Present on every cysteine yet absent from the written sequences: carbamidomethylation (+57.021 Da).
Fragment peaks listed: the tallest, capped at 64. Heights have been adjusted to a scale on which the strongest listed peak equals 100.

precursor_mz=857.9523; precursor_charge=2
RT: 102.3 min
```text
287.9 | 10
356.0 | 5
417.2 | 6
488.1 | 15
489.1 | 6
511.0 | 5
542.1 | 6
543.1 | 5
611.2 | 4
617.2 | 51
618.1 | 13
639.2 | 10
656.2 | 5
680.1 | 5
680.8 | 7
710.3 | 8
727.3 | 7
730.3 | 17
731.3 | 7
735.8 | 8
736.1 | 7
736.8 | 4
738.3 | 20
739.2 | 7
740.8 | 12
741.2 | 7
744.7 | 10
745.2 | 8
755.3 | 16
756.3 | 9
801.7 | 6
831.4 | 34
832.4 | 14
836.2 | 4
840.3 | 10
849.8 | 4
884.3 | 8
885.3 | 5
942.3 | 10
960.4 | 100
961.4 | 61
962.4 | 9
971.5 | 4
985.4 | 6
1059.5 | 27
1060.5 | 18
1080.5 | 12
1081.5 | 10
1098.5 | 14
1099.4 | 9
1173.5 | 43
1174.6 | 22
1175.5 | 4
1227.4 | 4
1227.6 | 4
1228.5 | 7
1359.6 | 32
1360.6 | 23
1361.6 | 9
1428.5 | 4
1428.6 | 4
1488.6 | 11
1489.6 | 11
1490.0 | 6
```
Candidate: ILEWNVETIEAELR
How sure: 99%
Modifications: none
Formula: C77H123N19O25
Explained intensity: 80%
Bond coverage: 10 of 13
Ions assigned: 417.2 -> y3, 488.1 -> y4, 617.2 -> y5, 730.3 -> y6, 831.4 -> y7, 960.4 -> y8, 1059.5 -> y9, 1173.5 -> y10, 1359.6 -> y11, 1488.6 -> y12, 744.7 -> y12(2+), 356.0 -> b3, 542.1 -> b4, 656.2 -> b5, 755.3 -> b6, 884.3 -> b7, 985.4 -> b8, 1098.5 -> b9, 1227.6 -> b10, 942.3 -> y8-H2O, 735.8 -> y12-H2O(2+), 639.2 -> b5-NH3, 738.3 -> b6-NH3, 1080.5 -> b9-H2O, 727.3 -> a6, 489.1 -> y4 M+1, 618.1 -> y5 M+1, 731.3 -> y6 M+1, 739.2 -> b6-NH3 M+1, 756.3 -> b6 M+1, 832.4 -> y7 M+1, 885.3 -> b7 M+1, 961.4 -> y8 M+1, 1060.5 -> y9 M+1, 1099.4 -> b9 M+1, 1174.6 -> y10 M+1, 1360.6 -> y11 M+1, 1489.6 -> y12 M+1

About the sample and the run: Biological source: Rhizobium cf. leguminosarum. Recorded for this sample: material: whole cell lysate; treatment: sulfoquinovose. Cleavage enzyme: trypsin. Recorded with CID fragmentation (instrument: LTQ Orbitrap Elite). Fragment tolerance: 0.5 m/z.